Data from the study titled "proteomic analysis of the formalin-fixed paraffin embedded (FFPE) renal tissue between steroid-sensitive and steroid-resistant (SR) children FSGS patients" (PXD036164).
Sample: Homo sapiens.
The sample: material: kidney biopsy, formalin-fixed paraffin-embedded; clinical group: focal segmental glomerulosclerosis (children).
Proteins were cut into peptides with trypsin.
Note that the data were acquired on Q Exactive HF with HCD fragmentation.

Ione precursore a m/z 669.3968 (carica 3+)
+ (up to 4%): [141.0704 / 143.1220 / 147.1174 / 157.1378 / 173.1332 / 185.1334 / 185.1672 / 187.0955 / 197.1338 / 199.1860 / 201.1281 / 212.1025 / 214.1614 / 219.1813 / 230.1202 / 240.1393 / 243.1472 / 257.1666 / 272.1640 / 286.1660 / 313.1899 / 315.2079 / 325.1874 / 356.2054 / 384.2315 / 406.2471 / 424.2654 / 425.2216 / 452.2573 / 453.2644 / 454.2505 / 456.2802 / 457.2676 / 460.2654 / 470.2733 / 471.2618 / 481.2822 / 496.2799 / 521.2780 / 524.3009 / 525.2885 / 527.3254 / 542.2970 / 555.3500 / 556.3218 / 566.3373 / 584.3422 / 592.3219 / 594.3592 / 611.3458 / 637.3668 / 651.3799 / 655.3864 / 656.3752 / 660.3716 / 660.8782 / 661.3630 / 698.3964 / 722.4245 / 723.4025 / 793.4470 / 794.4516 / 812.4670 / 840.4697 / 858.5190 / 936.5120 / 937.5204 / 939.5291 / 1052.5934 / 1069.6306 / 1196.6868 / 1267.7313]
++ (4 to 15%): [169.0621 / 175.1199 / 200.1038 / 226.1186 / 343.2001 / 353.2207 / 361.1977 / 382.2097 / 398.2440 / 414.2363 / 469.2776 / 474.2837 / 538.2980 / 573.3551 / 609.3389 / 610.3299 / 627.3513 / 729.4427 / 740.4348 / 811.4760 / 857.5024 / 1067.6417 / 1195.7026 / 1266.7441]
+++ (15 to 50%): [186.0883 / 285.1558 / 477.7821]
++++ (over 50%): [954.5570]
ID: ANVIASALAQIPQK[+27.9949]VLWR (90%)
PTMs: formylation on K14 | Calculated monoisotopic mass: 2005.1473 Da | Precursor error: +10.6 ppm | Matched intensity: 70% | Backbone bonds with an ion: 15 of 17 | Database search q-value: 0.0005 | Source protein: UDP-glucuronosyltransferase 2B7 (UGT2B7, P16662) | Residues: 321-338 | Organism: Homo sapiens | Order not shown by the fragments: A1-N2, S6-A7
Ion assignments:
  169.0621 b2-NH3
  175.1199 y1
  186.0883 b2
  200.1038 AQ internal
  226.1186 PQ internal
  257.1666 a3
  272.1640 IAS internal
  285.1558 b3
  313.1899 LAQ internal
  343.2001 IASA internal
  361.1977 y2
  382.2097 PQK[+27.9949] internal
  398.2440 b4
  452.2573 b5-NH3
  469.2776 b5
  474.2837 y3
  477.7821 y7++
  481.2822 PQK[+27.9949]V internal
  538.2980 b6-H2O
  556.3218 y4-NH3
  573.3551 y4
  609.3389 b7-H2O
  610.3299 b7-NH3
  627.3513 b7
  722.4245 b8-H2O
  723.4025 b8-NH3
  729.4427 y5
  740.4348 b8
  794.4516 b9-NH3
  811.4760 b9
  840.4697 y6-NH3
  857.5024 y6
  937.5204 y7-NH3
  939.5291 b10
  954.5570 y7
  1067.6417 y8
  1195.7026 y9
  1266.7441 y10